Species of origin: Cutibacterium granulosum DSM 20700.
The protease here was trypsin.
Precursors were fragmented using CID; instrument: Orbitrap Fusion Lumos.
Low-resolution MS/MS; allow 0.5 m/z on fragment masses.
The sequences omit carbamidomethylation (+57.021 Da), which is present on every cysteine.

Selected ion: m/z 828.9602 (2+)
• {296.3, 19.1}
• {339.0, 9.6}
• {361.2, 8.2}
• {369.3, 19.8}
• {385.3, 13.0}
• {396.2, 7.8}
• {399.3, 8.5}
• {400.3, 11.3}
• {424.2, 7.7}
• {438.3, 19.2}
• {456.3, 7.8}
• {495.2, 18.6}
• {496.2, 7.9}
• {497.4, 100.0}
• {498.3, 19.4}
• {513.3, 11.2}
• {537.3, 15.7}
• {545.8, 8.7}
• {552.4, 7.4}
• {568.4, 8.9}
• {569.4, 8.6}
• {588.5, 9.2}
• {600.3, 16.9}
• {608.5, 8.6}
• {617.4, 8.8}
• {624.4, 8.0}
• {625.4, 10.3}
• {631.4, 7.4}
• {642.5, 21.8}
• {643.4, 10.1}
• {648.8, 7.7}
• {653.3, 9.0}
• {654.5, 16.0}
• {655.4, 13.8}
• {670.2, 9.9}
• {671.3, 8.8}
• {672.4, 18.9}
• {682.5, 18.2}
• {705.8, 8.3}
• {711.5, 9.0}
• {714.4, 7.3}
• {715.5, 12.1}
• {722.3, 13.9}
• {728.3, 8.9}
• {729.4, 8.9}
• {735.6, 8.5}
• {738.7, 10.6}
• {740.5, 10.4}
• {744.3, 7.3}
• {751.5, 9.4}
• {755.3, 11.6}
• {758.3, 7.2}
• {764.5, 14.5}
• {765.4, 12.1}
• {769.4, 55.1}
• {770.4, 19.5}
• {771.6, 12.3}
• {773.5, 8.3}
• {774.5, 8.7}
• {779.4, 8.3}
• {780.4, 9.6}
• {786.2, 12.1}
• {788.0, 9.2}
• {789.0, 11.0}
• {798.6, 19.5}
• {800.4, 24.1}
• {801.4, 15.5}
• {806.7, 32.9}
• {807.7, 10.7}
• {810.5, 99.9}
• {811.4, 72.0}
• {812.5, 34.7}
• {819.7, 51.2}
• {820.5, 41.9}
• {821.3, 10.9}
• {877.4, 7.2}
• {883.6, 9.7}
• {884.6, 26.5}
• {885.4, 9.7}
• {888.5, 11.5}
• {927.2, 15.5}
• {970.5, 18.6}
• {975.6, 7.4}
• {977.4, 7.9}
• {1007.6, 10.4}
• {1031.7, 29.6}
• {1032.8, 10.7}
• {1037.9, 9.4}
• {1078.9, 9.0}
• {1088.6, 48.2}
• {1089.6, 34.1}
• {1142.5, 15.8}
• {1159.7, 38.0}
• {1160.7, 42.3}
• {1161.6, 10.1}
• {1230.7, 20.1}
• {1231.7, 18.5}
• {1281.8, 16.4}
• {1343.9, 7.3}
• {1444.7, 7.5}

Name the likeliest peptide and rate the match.
  ITVIAAGFDSGQPPRK	almost certain, 99%

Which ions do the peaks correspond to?
b3-H2O at 296.3 | a4 at 399.3 | y3 at 400.3 | y4 at 497.4 | b6-NH3 at 552.4 | b6 at 569.4 | b7-H2O or y5-NH3 at 608.5 | y5 at 625.4 | y13²⁺ at 672.4 | y6 at 682.5 | y7-H2O at 751.5 | y7 at 769.4 | y7 M+1 at 770.4 | b8 at 773.5 | p-H2O²⁺ at 819.7 | y8 at 884.6 | y8 M+1 at 885.4 | b9 at 888.5 | b10 at 975.6 | y9 at 1031.7 | y9 M+1 at 1032.8 | y10 at 1088.6 | y10 M+1 at 1089.6 | y11 at 1159.7 | b12 at 1160.7 | b12 M+1 at 1161.6 | y12 at 1230.7 | y12 M+1 at 1231.7 | y13 at 1343.9

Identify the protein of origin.
Cell division protein FtsZ (ftsZ, A0A9X5R4T2), residues 308 to 323.

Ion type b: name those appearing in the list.
b6, b8, b9, b10 and b12.

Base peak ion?
The ion observed at m/z 497.4 is y4. It represents the last 4 residues (PPRK), charge 1+.

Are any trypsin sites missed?
No cut occurred after R15, so the count is 1.